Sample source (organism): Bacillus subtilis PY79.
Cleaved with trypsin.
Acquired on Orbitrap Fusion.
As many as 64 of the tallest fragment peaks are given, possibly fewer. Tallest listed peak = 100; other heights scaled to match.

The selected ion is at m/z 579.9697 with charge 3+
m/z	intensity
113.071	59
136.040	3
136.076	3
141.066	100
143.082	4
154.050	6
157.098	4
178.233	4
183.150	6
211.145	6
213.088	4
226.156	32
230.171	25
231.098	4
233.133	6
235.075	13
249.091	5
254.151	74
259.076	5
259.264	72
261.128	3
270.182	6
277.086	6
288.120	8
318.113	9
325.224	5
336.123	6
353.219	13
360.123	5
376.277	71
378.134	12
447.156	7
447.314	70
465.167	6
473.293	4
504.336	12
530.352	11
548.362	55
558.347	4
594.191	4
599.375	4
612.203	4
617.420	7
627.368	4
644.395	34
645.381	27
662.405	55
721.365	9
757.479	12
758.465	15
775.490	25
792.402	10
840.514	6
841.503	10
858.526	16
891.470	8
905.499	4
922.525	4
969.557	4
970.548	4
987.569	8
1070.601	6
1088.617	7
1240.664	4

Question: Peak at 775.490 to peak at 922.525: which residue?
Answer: Measured gap 147.035 versus residue mass 147.035: a match to methionine (M) with oxidation.

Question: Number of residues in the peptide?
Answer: The peptide has 13 residues.

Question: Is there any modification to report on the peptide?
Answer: Yep: acetylation on the N-terminus, oxidation on M5, oxidation on M8 and a TMT 6/10/11-plex tag on K13.

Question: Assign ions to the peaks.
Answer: 376.277 -> y(1), 447.314 -> y(2), 548.362 -> y(3), 662.405 -> y(4), 775.490 -> y(5), 922.525 -> y(6), 530.352 -> y(3)-H2O, 644.395 -> y(4)-H2O, 645.381 -> y(4)-NH3, 757.479 -> y(5)-H2O, 758.465 -> y(5)-NH3, 858.526 -> y(6)-CH4SO, 905.499 -> y(6)-NH3, 987.569 -> y(7)-CH4SO, 1088.617 -> y(8)-CH4SO, 318.113 -> SM[Oxidation]T-H2O internal, 336.123 -> SM[Oxidation]T internal, 360.123 -> M[Oxidation]TE-H2O internal, 378.134 -> M[Oxidation]TE internal, 465.167 -> SM[Oxidation]TE internal, 230.171 -> cleaved tag

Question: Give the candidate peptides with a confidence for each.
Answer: [Acetyl]-PLVSM[Oxidation]TEM[Oxidation]LNTAK[TMT6plex] (99%)

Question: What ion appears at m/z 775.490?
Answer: The peak at m/z 775.490 is y(5): the last 5 residues (LNTAK), charge 1+.

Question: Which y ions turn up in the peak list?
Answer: y1, y2, y3, y4, y5 and y6.

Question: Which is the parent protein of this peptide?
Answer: Probable fructose-bisphosphate aldolase (fbaA, P13243), residues 2 to 14.

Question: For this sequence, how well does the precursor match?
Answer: By calculation the m/z is 579.9703, which means an error of -1.1 ppm.